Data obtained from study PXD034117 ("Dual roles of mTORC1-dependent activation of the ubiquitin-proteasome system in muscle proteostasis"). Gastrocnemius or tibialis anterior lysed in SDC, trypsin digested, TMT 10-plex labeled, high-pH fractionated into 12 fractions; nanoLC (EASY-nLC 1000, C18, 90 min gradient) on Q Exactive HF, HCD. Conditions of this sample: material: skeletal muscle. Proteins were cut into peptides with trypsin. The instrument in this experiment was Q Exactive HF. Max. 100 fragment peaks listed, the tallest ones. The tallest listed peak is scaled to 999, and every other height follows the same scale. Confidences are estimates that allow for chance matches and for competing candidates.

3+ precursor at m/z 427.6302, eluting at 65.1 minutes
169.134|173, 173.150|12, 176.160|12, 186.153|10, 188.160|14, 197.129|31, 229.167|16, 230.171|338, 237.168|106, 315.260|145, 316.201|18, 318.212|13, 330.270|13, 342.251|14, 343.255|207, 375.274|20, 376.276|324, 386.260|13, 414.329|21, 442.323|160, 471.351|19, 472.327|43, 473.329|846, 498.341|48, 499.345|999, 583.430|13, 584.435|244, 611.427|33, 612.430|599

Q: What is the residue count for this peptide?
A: Its length is 8 residues.

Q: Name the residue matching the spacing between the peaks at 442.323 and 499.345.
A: A difference of 57.022 is observed; it matches glycine (G), residue mass 57.021.

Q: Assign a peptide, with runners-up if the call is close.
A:
#1 [+229.1629]-IVGIPVPK[+229.1629]	almost certain, 99%

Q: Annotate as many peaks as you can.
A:
b3 499.345
y2 473.329
b4 612.430
tag ion 230.171
y1 376.276
a4 584.435
b1 343.255
int PV-CO 169.134
b2 442.323
a1 315.260
y2++ 237.168
int PV 197.129
a2 414.329
a3 471.351

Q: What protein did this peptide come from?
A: Myopalladin (Mypn, Q5DTJ9), residues 964 to 971.

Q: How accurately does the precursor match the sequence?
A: By calculation the m/z is 427.6284, which means an error of +4.2 ppm.

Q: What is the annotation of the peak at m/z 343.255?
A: m/z 343.255 = b1; the first residue (I), charge 1+.